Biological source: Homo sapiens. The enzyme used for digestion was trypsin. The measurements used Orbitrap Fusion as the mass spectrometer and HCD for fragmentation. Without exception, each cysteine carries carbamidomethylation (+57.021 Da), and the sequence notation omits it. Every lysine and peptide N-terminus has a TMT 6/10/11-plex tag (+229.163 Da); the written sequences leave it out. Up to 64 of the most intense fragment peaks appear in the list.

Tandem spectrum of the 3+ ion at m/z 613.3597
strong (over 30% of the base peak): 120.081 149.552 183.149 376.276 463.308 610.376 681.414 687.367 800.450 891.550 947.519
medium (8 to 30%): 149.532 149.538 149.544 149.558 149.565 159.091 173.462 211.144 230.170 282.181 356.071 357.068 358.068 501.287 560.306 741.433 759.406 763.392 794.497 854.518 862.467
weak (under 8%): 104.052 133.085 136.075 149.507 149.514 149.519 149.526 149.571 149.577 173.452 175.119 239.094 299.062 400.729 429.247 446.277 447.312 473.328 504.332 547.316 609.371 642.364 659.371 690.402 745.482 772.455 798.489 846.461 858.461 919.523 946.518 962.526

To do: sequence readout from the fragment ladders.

The precursor is at m/z 613.3597, its charge is 3+, and its neutral mass is 1837.057 Da.

The y series is read from the C-terminus and starts from water plus a proton (19.018):
y1 376.276: +357.258 = K(+229.16)
y2 463.308: +87.032 = S
y3 610.376: +147.068 = F
y4 681.414: +71.038 = A
y5 794.497: +113.083 = L/I
y6 891.550: +97.053 = P
From the last y ion up to MH+: 946.51 = an unread stretch

b series from the N-terminal end, starting value H+ (1.007):
b? 501.287: +500.280 = a mass that would fit D + R, after taking off the terminal +229.16
b? 687.367: +186.080 = W
b? 800.450: +113.083 = L/I
b? 947.519: +147.069 = F

Reading, N- to C-terminus: <gap 500.280>WLFPLAFSK (unresolved stretches are given as masses). Each L may be isoleucine.

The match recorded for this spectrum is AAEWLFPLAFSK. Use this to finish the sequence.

500.280: [TMT6plex]-AAE, 500.280 by calculation
Calculated mass 1837.054 Da; observed 1837.057 Da.

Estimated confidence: 99%
Identified fragments: 376.276 is y1 +K, 463.308 is y2 +S, 610.376 is y3 +F, 681.414 is y4 +A, 794.497 is y5 +L, 891.550 is y6 +P, 446.277 is y6 2+, 501.287 is b3 +AAE, 687.367 is b4 +W, 800.450 is b5 +L, 947.519 is b6 +F, 659.371 is a4, 772.455 is a5, 919.523 is a6, 183.149 is internal PL-CO, 211.144 is internal PL, 282.181 is internal PLA, 429.247 is internal FPLA, 120.081 is F immonium, 159.091 is W immonium, 230.170 is intact tag